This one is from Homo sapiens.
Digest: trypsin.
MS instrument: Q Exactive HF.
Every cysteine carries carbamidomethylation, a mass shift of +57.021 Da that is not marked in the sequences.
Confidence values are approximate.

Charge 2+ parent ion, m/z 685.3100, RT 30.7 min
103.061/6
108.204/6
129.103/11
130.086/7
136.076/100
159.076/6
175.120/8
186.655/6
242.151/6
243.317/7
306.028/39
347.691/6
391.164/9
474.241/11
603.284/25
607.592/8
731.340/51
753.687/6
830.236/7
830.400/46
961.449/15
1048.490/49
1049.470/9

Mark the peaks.
175.120 y1 +R, 474.241 y4 +NGQ, 603.284 y5 +E, 731.340 y6 +Q, 830.400 y7 +V, 961.449 y8 +M, 1048.490 y9 +S, 159.076 b2 +TG, 391.164 b4-18, 136.076 imm Y

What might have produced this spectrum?
TGYSMVQENGQR
Certainty: 0.99